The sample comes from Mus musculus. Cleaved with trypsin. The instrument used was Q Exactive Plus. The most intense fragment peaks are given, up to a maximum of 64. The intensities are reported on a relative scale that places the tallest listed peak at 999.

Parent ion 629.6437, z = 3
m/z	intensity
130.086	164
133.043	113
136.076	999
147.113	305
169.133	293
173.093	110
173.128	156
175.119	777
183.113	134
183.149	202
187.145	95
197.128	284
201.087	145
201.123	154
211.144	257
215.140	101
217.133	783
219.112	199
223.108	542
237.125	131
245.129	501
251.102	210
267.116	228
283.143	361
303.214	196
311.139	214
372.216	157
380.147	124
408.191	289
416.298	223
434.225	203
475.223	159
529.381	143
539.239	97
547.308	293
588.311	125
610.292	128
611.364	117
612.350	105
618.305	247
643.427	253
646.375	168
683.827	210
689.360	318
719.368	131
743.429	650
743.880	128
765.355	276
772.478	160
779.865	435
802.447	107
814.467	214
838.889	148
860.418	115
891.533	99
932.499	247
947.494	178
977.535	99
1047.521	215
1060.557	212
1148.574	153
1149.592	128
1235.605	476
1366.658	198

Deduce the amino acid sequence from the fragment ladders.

The precursor at m/z 629.6437, charge 3+, has a neutral mass of 1885.909 Da.

Start at 19.018 (water plus a proton) and follow the y series from the C-terminus:
y1 175.119: +156.101 = R
y2 303.214: +128.095 = K
y3 416.298: +113.084 = L/I
y4 529.381: +113.083 = L/I
y5 643.427: +114.046 = N
y6 772.478: +129.051 = E
y7 932.499: +160.021 = C(+57.02)
y8 1047.521: +115.022 = D
y9 1148.574: +101.053 = T
y10 1235.605: +87.031 = S
y11 1366.658: +131.053 = M
From the final y ion to the whole peptide (MH+): 520.26 = a gap, left open

These steps get as far as [520.26 Da]MSTDC[Carbamidomethyl]ENLLKR, leaving the gaps open. Any L could be I.

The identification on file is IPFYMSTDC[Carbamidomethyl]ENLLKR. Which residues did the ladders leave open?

The gap of 520.26 is IPFY, calculated 520.269.
Total: 1885.907 Da calculated, 1885.909 Da from the precursor.

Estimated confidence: very strong
Assigned peaks: {"y(1)": 175.119, "y(2)": 303.214, "y(3)": 416.298, "y(4)": 529.381, "y(5)": 643.427, "y(6)": 772.478, "y(7)": 932.499, "y(8)": 1047.521, "y(9)": 1148.574, "y(10)": 1235.605, "y(10)^2": 618.305, "y(11)": 1366.658, "y(11)^2": 683.827, "y(12)^2": 765.355, "y(13)^2": 838.889, "b(2)": 211.144, "a(2)": 183.149, "int. PFY": 408.191, "imm C(cam)": 133.043, "imm Y": 136.076}